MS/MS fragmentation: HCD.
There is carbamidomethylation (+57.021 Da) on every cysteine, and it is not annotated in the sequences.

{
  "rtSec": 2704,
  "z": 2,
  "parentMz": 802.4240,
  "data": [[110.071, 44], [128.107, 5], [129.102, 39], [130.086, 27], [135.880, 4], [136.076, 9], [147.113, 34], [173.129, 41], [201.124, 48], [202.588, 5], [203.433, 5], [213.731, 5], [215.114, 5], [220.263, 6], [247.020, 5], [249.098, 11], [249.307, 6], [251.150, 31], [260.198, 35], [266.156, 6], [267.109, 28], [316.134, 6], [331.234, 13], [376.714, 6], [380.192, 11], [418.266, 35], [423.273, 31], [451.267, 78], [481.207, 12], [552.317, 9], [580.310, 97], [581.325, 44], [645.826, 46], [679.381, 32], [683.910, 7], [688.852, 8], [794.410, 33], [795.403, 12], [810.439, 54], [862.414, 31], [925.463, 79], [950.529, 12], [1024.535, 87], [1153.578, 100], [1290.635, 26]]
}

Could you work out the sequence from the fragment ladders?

The 2+ precursor at m/z 802.4240 corresponds to a neutral mass of 1602.833 Da.

Reading from the C-terminal end, the y series starts at water plus a proton (19.018):
y1 147.113: +128.095 = K
y2 260.198: +113.085 = L/I
y3 331.234: +71.036 = A
y4 418.266: +87.032 = S
y5 581.325: +163.059 = Y
y7 810.439: +229.114 = a mass that would fit Q + T
y8 925.463: +115.024 = D
y9 1024.535: +99.072 = V
y10 1153.578: +129.043 = E
y11 1290.635: +137.057 = H
Difference between MH+ and the last y ion: 313.21 = a gap, left open

b ladder as read from the N-terminus, with a proton (1.007) as the base:
b2 201.124: +200.117 = a mass that would fit L/I + S, or T + V
b4 451.267: +250.143 = a mass that would fit H + L/I
b5 580.310: +129.043 = E
b6 679.381: +99.071 = V
b7 794.410: +115.029 = D

The complement of y 1290.635 lies 113.09 from b 201.124: L/I

That gives {200.117}LHEVD{229.114}YSALK; these steps do not settle the rest. Mass does not tell L from I, so L stands for either.

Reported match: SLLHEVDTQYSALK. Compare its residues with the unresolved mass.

200.117 Da is SL, whose residues add up to 200.116.
229.114 Da is TQ, whose residues add up to 229.106.
Calculated mass 1602.825 Da; observed 1602.833 Da.

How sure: 0.99
Peak labels: 147.113 (y1); 260.198 (y2); 331.234 (y3); 418.266 (y4); 581.325 (y5); 810.439 (y7); 925.463 (y8); 1024.535 (y9); 1153.578 (y10); 1290.635 (y11); 645.826 (y11(2+)); 201.124 (b2); 451.267 (b4); 580.310 (b5); 679.381 (b6); 794.410 (b7); 129.102 (y1-18); 130.086 (y1-17); 173.129 (a2); 423.273 (a4); 552.317 (a5); 249.098 (int. HE-18); 251.150 (int. LH); 267.109 (int. HE); 380.192 (int. LHE); 481.207 (int. HEVD); 110.071 (imm(H)); 136.076 (imm(Y))